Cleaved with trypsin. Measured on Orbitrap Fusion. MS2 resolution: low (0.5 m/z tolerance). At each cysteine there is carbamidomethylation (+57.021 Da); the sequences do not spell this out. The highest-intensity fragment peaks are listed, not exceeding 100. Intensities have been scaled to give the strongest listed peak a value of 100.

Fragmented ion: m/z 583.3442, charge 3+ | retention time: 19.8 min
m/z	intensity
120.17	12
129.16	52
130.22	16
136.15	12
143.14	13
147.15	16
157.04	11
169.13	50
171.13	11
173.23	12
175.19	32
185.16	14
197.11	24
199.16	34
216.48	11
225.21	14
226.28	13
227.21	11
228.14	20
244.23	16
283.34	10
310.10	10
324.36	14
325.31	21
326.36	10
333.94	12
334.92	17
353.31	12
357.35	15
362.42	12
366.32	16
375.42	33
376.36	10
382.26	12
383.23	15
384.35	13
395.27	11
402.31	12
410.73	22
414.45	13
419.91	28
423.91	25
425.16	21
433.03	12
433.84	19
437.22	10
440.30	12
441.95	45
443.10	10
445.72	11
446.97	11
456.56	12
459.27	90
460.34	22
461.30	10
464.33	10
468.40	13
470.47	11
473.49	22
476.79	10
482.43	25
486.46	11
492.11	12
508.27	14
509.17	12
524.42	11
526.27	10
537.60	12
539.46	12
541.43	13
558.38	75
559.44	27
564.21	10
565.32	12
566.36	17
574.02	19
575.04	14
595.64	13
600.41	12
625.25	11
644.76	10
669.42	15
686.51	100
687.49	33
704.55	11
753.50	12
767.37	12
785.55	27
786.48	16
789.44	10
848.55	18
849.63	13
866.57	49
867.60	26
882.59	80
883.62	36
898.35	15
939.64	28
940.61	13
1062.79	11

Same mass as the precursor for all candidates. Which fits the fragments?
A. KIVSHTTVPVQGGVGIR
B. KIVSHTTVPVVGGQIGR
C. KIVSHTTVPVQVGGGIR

C fits best.

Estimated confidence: 0.99
Peaks accounted for:
- 175.19: y1
- 225.21: b2-NH3
- 283.34: b5++
- 333.94: b6++
- 402.31: y4
- 433.84: b8++
- 441.95: y9++
- 459.27: y5
- 460.34: y5 13C
- 558.38: y6
- 559.44: y6 13C
- 565.32: b5
- 669.42: y7-NH3
- 686.51: y7
- 687.49: y7 13C
- 704.55: y14++
- 785.55: y8
- 786.48: y8 13C
- 866.57: b8
- 867.60: b8 13C
- 882.59: y9
- 883.62: y9 13C
- 1062.79: b10